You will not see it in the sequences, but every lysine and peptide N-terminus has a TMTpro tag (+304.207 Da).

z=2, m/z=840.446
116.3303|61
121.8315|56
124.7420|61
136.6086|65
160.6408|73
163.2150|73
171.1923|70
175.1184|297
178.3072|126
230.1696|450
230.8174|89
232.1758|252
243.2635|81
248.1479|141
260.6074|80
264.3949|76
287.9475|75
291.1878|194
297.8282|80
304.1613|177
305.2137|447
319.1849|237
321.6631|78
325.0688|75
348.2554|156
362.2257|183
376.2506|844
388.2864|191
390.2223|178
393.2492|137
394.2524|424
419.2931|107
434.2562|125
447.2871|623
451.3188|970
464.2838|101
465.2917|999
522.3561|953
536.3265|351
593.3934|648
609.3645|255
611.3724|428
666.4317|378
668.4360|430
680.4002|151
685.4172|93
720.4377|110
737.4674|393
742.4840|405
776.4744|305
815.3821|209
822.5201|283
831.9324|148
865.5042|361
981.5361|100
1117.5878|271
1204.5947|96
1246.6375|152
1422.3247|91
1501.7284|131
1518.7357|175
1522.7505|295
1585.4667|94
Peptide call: EEHDKEER, fairly high, 90%
Elemental formula: C58[13C]14H116N16[15N]4O25
Calculated monoisotopic mass: 1678.8772 Da
Matched intensity: 14%
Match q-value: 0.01
Taxon: Mus musculus
Neutral mass: 1678.877 Da
Peak assignments:
305.2137	tag ion
865.5042	y4
175.1184	y1
1117.5878	y6
815.3821	b4
304.1613	y2
1246.6375	y7
831.9324	precursor-NH3^2
434.2562	b1

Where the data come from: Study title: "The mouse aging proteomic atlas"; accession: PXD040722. The sample was obtained from Mus musculus. Conditions of this sample: strain: C57BL/6J; genotype: wild type; mixed in run: ages 6, 15, 24 and 30 months. Cleavage enzyme: trypsin. Source instrument: Orbitrap Fusion Lumos.